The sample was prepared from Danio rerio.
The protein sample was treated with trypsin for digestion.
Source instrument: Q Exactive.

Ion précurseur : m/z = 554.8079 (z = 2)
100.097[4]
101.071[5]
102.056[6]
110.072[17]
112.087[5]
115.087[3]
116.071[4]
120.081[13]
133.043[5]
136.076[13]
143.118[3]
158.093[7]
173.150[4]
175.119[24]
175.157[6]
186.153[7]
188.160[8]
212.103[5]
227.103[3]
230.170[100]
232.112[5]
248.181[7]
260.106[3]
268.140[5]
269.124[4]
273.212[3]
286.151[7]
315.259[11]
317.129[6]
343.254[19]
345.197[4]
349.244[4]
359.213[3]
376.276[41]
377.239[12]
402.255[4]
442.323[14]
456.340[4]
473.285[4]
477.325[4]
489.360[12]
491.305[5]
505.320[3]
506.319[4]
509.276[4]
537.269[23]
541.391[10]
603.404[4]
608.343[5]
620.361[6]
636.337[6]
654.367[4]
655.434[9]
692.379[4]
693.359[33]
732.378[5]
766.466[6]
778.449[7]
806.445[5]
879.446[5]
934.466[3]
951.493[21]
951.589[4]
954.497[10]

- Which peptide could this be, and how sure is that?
  (tmt)-FC(cam)VGLQR (almost certain)

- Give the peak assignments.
  Q immonium (101.071) | R-NH3 immonium (112.087) | F immonium (120.081) | C(cam) immonium (133.043) | y1-NH3 (158.093) | y1 (175.119) | intact tag (230.170) | y2-NH3 (286.151) | int C(cam)VG (317.129) | a1 (349.244) | b1 (377.239) | y4 (473.285) | a2 (509.276) | b2 (537.269) | a3 (608.343) | b3 (636.337) | b4 (693.359) | y6 (732.378) | a5 (778.449) | b5 (806.445)

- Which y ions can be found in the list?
  y1, y4 and y6.

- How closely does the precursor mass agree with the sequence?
  A theoretical m/z of 554.8104 puts the error at -4.5 ppm.

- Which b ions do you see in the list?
  b1, b2, b3, b4 and b5.

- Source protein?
  creatine kinase (ckma, A2BHA3), residues 253 to 259.